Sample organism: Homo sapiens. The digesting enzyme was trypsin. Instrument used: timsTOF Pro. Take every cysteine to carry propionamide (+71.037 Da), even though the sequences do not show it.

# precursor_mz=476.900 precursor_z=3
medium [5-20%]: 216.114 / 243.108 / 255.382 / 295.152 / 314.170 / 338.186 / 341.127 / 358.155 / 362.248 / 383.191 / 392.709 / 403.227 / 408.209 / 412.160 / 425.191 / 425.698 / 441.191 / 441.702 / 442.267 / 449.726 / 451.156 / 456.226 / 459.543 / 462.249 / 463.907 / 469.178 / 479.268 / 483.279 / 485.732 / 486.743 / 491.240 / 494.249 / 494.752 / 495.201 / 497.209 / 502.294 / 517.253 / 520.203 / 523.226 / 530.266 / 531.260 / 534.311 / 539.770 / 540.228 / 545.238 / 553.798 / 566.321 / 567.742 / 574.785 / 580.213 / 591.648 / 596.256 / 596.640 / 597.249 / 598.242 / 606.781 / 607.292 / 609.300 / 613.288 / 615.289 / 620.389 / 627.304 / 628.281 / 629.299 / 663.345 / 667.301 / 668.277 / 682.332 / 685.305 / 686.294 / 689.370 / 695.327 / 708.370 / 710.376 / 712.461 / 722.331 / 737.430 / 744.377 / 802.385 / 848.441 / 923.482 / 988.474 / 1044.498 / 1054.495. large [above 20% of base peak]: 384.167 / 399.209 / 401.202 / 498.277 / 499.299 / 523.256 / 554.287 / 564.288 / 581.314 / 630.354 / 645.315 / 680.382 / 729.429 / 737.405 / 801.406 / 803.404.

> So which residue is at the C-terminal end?
That is arginine (R).

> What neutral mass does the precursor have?
1427.678 Da; that is (m/z − 1.00728) times 3.

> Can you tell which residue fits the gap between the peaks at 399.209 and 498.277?
Observed difference: 99.068. Matching residue: valine (V). Residue mass: 99.068.

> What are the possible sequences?
AQANGWGVM[Oxidation]VSHR
Certainty: very high
Other candidates: nothing close

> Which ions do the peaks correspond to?
int(ANG) (243.108) | y2-NH3 (295.152) | y3 (399.209) | y7++ (401.202) | y8-NH3++ (485.732) | y8++ (494.249) | y8++ isotope (494.752) | y4 (498.277) | y5-CH4SO (581.314) | y11-NH3++ (606.781) | y11++ (615.289) | y5-H2O (627.304) | b6 (628.281) | y5 (645.315) | b7-H2O (667.301) | b7-NH3 (668.277) | y6-CH4SO (680.382) | b7 (685.305) | y7-CH4SO (737.405) | y6 (744.377) | y7 (801.406) | y8-CH4SO (923.482) | y9 (1044.498)

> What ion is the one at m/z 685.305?
m/z 685.305 is b7: the first 7 residues (AQANGWG), charge 1+.